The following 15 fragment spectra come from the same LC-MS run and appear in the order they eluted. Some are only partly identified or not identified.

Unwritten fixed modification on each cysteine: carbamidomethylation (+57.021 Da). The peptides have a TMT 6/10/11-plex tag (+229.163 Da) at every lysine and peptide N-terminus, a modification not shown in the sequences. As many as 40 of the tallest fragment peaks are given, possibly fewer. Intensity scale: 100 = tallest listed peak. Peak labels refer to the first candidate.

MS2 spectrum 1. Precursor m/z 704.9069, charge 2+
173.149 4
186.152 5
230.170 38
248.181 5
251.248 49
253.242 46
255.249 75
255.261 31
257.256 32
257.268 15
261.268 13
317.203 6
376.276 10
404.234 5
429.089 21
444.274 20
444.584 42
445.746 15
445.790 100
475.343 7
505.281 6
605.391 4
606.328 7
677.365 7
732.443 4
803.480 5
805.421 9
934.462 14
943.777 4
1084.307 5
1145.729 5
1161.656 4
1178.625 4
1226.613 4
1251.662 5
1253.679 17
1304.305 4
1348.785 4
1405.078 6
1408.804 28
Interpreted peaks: 376.276 (y1), 475.343 (y2), 732.443 (y4), 803.480 (y5), 317.203 (b1), 404.234 (b2), 505.281 (b3), 606.328 (b4), 677.365 (b5), 805.421 (b6), 934.462 (b7), 1408.804 (prec), 230.170 (tag ion)
Call: SSTTAQEVK, probability 90%
Mass error: +1.2 ppm; Intensity explained: 21%; Taxon: Cyprinodon variegatus

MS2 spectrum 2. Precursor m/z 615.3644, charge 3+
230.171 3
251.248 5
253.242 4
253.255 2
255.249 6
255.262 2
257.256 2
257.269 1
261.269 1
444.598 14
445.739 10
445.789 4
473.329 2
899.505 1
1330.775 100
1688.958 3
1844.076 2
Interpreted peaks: 473.329 (y2), 899.505 (y6), 1844.076 (prec), 230.171 (tag ion)
Call: QETKPAEEPK, probability 60%

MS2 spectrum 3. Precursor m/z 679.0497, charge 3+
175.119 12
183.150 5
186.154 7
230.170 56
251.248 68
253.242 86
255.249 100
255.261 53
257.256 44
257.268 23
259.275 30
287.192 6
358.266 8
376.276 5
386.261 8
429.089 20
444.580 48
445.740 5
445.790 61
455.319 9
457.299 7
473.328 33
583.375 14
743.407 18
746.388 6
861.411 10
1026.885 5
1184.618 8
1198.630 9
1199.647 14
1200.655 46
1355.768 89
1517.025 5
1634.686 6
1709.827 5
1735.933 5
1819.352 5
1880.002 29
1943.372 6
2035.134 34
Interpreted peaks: 376.276 (y1), 473.328 (y2), 287.192 (b1), 386.261 (b2), 457.299 (b3), 746.388 (b6), 861.411 (b7), 455.319 (y2-18), 358.266 (a2), 2035.134 (prec), 230.170 (tag ion)
Call: GVASSDDQESKPK, probability 90%
Mass error: +3.5 ppm; Intensity explained: 18%; Taxon: Cyprinodon variegatus

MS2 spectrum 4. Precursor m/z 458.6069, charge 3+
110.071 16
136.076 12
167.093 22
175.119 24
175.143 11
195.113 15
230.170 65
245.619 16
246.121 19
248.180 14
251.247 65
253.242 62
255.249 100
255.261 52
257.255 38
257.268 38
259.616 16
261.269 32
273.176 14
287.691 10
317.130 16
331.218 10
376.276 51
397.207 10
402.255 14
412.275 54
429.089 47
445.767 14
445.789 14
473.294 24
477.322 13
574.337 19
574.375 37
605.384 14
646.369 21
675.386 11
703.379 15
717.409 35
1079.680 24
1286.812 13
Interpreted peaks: 376.276 (y1), 477.322 (y2), 574.375 (y3), 287.691 (y3^2), 331.218 (b1), 402.255 (b2), 473.294 (b3), 574.337 (b4), 703.379 (b5), 675.386 (a5), 230.170 (tag ion)
Call: TAATEPPTK, probability 99%
Mass error: +1.5 ppm; Intensity explained: 25%

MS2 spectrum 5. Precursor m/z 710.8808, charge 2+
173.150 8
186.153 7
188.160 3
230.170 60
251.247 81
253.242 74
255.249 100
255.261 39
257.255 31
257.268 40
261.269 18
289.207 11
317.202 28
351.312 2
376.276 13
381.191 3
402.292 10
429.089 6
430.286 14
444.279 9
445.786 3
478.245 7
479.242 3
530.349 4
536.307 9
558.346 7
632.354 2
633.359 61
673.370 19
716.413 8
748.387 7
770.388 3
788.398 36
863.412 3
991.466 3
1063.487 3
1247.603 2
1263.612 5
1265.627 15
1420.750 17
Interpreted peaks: 376.276 (y1), 536.307 (y2), 633.359 (y3), 748.387 (y4), 863.412 (y5), 991.466 (y6), 317.202 (b1), 430.286 (b2), 558.346 (b3), 673.370 (b4), 788.398 (b5), 770.388 (b5-18), 289.207 (a1), 402.292 (a2), 530.349 (a3), 1420.750 (prec), 230.170 (tag ion)
Call: SLQDDPCK, probability 99%
Mass error: +2.6 ppm; Intensity explained: 39%; Taxon: Cyprinodon variegatus

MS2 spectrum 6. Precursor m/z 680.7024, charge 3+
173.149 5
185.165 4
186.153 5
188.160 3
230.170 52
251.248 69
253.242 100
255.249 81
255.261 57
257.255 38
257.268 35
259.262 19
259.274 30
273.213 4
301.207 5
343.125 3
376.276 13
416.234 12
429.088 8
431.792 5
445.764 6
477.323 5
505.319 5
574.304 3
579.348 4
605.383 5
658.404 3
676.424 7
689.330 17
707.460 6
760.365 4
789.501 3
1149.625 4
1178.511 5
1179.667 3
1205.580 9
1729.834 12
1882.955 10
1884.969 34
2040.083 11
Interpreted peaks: 376.276 (y1), 505.319 (y2), 431.792 (y3^2), 301.207 (b1), 416.234 (b2), 574.304 (b4), 689.330 (b5), 760.365 (b6), 1178.511 (b10), 273.213 (a1), 2040.083 (prec), 230.170 (tag ion)
Call: ADTGDATAMDKEK, probability 90%
Mass error: +2.0 ppm; Intensity explained: 19%

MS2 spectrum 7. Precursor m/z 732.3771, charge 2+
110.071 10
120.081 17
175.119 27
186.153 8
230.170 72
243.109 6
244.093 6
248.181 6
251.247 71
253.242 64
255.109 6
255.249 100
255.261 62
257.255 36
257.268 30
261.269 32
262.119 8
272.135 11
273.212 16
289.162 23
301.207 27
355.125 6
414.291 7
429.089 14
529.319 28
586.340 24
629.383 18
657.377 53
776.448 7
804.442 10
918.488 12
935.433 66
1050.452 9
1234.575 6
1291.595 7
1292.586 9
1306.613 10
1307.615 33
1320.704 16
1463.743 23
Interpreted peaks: 175.119 (y1), 289.162 (y2), 935.433 (y8), 1050.452 (y9), 301.207 (b1), 414.291 (b2), 529.319 (b3), 586.340 (b4), 657.377 (b5), 804.442 (b6), 918.488 (b7), 272.135 (y2-17), 273.212 (a1), 629.383 (a5), 776.448 (a6), 1463.743 (prec), 244.093 (int. DGA), 120.081 (imm F), 230.170 (tag ion)
Call: ALDGAFNQENR, probability 99%
Mass error: +2.0 ppm; Intensity explained: 46%; Taxon: Cyprinodon variegatus

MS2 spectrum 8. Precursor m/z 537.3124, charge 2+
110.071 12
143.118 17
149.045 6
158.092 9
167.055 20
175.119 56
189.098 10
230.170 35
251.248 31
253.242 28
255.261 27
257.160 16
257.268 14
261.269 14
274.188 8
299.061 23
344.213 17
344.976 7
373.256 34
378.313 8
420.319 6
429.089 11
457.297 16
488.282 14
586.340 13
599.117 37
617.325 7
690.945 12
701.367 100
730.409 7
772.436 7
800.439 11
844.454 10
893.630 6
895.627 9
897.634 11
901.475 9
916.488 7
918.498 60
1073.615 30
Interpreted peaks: 175.119 (y1), 274.188 (y2), 373.256 (y3), 488.282 (y4), 617.325 (y5), 730.409 (y6), 344.213 (b1), 457.297 (b2), 586.340 (b3), 701.367 (b4), 800.439 (b5), 158.092 (y1-17), 257.160 (y2-17), 772.436 (a5), 1073.615 (prec), 230.170 (tag ion)
Call: NLEDVVR, probability 99%
Mass error: +2.1 ppm; Intensity explained: 49%; Taxon: Cyprinodon variegatus

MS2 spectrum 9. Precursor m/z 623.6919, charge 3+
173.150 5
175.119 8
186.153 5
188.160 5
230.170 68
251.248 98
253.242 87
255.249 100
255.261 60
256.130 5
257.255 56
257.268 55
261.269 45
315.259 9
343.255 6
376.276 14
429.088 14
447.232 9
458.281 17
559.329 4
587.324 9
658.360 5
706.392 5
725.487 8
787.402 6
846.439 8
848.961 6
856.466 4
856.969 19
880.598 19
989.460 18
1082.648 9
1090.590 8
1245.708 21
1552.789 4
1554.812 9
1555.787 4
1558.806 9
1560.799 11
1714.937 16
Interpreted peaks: 376.276 (y1), 880.598 (y3), 706.392 (y8^2), 343.255 (b1), 458.281 (b2), 587.324 (b3), 658.360 (b4), 787.402 (b5), 989.460 (b7), 315.259 (a1), 559.329 (a3), 230.170 (tag ion)
Call: LDEAESDFKK, probability 90%
Mass error: +2.1 ppm; Intensity explained: 21%

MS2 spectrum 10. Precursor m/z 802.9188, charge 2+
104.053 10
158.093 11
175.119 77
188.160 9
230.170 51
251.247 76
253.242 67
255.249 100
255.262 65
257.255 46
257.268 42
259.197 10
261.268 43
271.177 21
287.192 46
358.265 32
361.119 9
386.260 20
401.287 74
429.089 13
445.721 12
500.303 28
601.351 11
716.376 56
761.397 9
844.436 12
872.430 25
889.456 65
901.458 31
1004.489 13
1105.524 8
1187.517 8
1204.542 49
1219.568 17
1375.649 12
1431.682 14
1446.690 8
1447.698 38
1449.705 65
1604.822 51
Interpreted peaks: 175.119 (y1), 401.287 (y3), 761.397 (y7), 889.456 (y8), 1004.489 (y9), 1105.524 (y10), 1219.568 (y11), 287.192 (b1), 386.260 (b2), 500.303 (b3), 601.351 (b4), 716.376 (b5), 844.436 (b6), 901.458 (b7), 1204.542 (b10), 158.093 (y1-17), 271.177 (y2-17), 872.430 (y8-17), 1187.517 (b10-17), 259.197 (a1), 358.265 (a2), 1604.822 (prec), 361.119 (int. GMGD), 104.053 (imm M), 230.170 (tag ion)
Call: GVNTDQGMGDILR, probability 99%
Mass error: +2.5 ppm; Intensity explained: 55%; Taxon: Cyprinodon variegatus

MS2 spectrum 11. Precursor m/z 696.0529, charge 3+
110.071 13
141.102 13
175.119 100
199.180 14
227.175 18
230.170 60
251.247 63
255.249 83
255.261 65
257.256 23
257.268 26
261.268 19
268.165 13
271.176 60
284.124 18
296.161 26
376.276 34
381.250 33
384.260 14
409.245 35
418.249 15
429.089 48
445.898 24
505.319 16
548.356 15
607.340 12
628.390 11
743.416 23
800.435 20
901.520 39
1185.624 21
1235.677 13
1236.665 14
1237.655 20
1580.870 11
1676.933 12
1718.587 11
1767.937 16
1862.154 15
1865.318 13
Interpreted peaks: 376.276 (y1), 505.319 (y2), 901.520 (y6), 418.249 (b2), 628.390 (b4), 743.416 (b5), 800.435 (b6), 1185.624 (b10), 230.170 (tag ion)
Call: TSPIDGLSGQPADIEK, probability 90%
Mass error: +0.4 ppm; Intensity explained: 22%

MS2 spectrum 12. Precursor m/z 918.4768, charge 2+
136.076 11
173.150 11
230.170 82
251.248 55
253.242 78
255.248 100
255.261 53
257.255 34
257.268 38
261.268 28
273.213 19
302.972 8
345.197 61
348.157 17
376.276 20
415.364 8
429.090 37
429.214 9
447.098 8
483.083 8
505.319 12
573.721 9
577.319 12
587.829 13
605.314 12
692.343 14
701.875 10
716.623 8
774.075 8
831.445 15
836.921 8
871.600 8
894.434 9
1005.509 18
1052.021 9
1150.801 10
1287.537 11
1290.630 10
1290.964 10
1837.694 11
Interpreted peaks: 376.276 (y1), 505.319 (y2), 831.445 (y4), 345.197 (b1), 605.314 (b3), 692.343 (b4), 1005.509 (b7), 577.319 (a3), 136.076 (imm Y), 230.170 (tag ion)
Call: DPYSVVDYYEK, probability 99%
Mass error: -0.2 ppm; Intensity explained: 28%; Taxon: Cyprinodon variegatus

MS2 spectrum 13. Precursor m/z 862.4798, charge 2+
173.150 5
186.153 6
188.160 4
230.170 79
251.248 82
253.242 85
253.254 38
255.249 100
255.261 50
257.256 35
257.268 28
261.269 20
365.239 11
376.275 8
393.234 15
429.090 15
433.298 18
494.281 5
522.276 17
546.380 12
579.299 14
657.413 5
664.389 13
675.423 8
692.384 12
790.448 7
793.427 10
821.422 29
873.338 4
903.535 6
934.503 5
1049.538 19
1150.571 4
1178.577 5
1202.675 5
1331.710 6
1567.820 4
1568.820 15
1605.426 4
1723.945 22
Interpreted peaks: 376.275 (y1), 433.298 (y2), 546.380 (y3), 675.423 (y4), 790.448 (y5), 903.535 (y6), 1202.675 (y9), 1331.710 (y10), 393.234 (b1), 522.276 (b2), 579.299 (b3), 692.384 (b4), 821.422 (b5), 934.503 (b6), 1049.538 (b7), 1178.577 (b8), 657.413 (y4-18), 365.239 (a1), 494.281 (a2), 664.389 (a4), 793.427 (a5), 1723.945 (prec), 230.170 (tag ion)
Call: YEGLEIDELGK, probability 99%
Mass error: +0.3 ppm; Intensity explained: 40%; Taxon: Cyprinodon variegatus

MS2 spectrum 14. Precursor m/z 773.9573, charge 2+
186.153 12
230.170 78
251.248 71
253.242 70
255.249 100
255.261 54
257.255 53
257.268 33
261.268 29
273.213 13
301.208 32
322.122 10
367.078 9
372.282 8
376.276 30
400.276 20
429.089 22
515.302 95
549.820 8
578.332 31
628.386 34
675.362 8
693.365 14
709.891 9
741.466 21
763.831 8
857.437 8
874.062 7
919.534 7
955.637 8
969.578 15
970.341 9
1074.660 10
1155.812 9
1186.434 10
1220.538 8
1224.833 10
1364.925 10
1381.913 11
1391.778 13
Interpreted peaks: 376.276 (y1), 578.332 (y3), 693.365 (y4), 919.534 (y6), 301.208 (b1), 400.276 (b2), 515.302 (b3), 628.386 (b4), 741.466 (b5), 969.578 (b7), 675.362 (y4-18), 273.213 (a1), 372.282 (a2), 230.170 (tag ion)
Call: AVDLLLDSDK, probability 99%
Mass error: -1.2 ppm; Intensity explained: 40%; Taxon: Cyprinodon variegatus

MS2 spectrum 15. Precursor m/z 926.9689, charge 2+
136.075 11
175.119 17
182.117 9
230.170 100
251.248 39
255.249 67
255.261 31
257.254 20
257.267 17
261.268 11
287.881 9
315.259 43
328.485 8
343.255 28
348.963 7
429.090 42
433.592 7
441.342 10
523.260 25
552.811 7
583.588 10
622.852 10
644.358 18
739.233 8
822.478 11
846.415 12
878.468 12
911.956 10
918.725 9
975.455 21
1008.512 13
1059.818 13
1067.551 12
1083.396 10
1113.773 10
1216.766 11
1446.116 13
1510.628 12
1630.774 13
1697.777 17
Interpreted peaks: 175.119 (y1), 523.260 (y4), 878.468 (y7), 343.255 (b1), 644.358 (b3), 846.415 (b5), 975.455 (b6), 315.259 (a1), 136.075 (imm Y), 230.170 (tag ion)
Call: IWDSDELLEGYQR, probability 99%
Mass error: +1.4 ppm; Intensity explained: 38%

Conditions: The biological material was derived from Cyprinodon variegatus. The sample: run type: fraction series; material: liver; sex: male; TMT mix: 5 ethinyl estradiol 100 ng/L pools and 5 solvent control (DMSO) pools; time: 7 days exposure. Digest: trypsin. MS instrument: LTQ Orbitrap Elite.